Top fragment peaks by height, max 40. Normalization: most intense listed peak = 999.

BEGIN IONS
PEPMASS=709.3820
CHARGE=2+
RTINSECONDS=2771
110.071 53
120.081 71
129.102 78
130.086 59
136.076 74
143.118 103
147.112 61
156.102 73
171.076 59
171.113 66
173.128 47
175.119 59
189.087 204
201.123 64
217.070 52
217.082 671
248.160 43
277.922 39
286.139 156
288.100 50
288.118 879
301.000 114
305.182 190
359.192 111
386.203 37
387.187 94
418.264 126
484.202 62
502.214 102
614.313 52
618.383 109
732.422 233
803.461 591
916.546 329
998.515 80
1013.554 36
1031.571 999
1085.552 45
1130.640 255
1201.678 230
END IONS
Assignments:
129.102,y1-H2O
130.086,y1-NH3
143.118,internal AV-CO
147.112,y1
171.113,internal AV
189.087,a2
217.082,b2
248.160,y2
286.139,internal AVD
288.118,b3
305.182,y3
359.192,a4
386.203,internal ANK(+72.02)
387.187,b4
418.264,y4
484.202,b5-H2O
502.214,b5
618.383,y5
732.422,y6
803.461,y7
916.546,y8
1013.554,y9-H2O
1031.571,y9
1130.640,y10
1201.678,y11
Peptide matches:
1) SEAVDIANK(+72.02)LGTK | very likely, 90%
Mods: lactylation on K9
Chemical formula: C60H104N16O23
Calculated mass: 1416.7460 Da
Mass error: +2.4 ppm
Explained intensity: 86%
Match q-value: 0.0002
Source protein: Succinate--CoA ligase [ADP-forming] subunit beta, mitochondrial (LOC113205147, A0A6J1SCT2)
Order taken from the database: S1-E2

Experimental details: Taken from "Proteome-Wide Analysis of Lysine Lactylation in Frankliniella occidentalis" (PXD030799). The sample was prepared from Frankliniella sp. BIOUG14947-G11. Sample conditions: material: whole insect; extract: anti-lactyllysine immunoaffinity enrichment. Proteolysis: trypsin. Acquisition: HCD on Q Exactive HF.